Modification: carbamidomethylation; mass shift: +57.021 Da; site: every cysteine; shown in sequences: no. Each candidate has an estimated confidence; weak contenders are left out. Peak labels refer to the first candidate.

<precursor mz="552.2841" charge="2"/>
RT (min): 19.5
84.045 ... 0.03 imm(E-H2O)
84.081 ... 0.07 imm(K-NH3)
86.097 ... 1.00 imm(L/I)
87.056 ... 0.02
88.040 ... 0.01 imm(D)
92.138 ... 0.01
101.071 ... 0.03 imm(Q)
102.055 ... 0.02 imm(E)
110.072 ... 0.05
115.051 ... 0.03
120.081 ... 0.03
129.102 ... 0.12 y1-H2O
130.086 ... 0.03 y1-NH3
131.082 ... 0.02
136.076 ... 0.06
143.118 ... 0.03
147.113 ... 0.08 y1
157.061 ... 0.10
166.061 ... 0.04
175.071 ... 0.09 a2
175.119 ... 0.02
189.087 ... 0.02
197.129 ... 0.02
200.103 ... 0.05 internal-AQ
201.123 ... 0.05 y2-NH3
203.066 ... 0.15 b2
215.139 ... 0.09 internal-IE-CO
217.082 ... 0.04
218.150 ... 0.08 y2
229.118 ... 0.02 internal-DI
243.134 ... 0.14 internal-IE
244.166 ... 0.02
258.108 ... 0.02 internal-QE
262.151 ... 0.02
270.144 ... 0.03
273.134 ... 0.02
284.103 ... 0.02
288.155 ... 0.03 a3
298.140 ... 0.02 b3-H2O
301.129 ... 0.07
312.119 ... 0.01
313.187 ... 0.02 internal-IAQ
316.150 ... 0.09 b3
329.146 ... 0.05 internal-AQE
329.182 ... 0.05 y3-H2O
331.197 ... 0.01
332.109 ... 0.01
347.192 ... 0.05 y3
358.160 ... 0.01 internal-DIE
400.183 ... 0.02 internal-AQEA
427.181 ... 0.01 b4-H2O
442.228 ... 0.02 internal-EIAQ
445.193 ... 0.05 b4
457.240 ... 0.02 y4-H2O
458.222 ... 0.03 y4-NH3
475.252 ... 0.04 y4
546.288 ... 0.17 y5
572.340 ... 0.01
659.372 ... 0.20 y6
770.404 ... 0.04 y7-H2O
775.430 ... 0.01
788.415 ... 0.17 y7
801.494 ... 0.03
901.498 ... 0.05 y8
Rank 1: SDIEIAQEAK 99%
Modifications: none; Precursor mass error: +2.7 ppm; Share of listed intensity explained: 81%; Bonds covered: 8 of 9; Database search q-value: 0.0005; Organism: Tepidanaerobacter acetatoxydans; Measured neutral mass: 1102.554 Da

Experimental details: Recorded for this sample: organism: SEM1b microbial consortium (Ruminiclostridium thermocellum, Coprothermobacter proteolyticus, Methanothermobacter thermautotrophicus and others); material: cells from culture; medium: spruce cellulose medium; time: 23 h. Digestion was done with trypsin. Acquisition: HCD on Q Exactive.